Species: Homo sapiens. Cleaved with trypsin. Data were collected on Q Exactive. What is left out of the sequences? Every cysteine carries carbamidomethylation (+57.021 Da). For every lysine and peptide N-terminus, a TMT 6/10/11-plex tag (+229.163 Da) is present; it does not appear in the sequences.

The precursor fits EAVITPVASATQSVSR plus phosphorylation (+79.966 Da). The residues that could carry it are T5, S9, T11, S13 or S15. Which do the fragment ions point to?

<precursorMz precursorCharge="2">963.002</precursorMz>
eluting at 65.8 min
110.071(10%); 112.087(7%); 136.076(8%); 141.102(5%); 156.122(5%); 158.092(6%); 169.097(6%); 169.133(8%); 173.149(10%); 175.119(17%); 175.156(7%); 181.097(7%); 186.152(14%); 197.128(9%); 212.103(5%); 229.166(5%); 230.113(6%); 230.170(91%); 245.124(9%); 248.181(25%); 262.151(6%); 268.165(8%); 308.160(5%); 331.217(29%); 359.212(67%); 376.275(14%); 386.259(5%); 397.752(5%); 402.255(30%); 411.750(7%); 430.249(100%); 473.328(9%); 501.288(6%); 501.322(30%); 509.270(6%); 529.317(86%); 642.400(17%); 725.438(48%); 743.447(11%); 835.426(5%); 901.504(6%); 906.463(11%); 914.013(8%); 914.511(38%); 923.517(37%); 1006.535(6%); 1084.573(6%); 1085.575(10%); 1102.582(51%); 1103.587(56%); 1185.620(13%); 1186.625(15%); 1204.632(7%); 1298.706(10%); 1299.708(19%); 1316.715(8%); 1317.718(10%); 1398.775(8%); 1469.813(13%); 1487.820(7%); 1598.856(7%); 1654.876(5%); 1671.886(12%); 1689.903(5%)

T5 fits y8 at 835.426, y9 at 906.463 and y11 at 1102.582; the alternative, S9, fails to. Localization to T5 is in line with y8 at 835.426, y9 at 906.463 and y11 at 1102.582; localization to T11 is not. What is seen for y8 at 835.426, y9 at 906.463 and y11 at 1102.582 fits T5 and does not fit S13. It is on T5, making the peptide EAVIT[Phospho]PVASATQSVSR.

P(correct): 0.99
Peak identities:
ion	m/z
y1	175.119
y2	262.151
y8	835.426
y9	906.463
y11	1102.582
b1	359.212
b2	430.249
b3	529.317
b4	642.400
y1-NH3	158.092
y2-NH3	245.124
y11-H2O	1084.573
y12-H3PO4	1185.620
y13-H3PO4	1298.706
b5-H3PO4	725.438
a1	331.217
a2	402.255
a3	501.322
prec-H3PO4++	914.013
PV-CO internal	169.133
PV internal	197.128
TQ-H2O internal	212.103
TQ internal	230.113
PVA internal	268.165
R-NH3 immonium	112.087
intact tag	230.170
y11 13C	1103.587
y12-H3PO4 13C	1186.625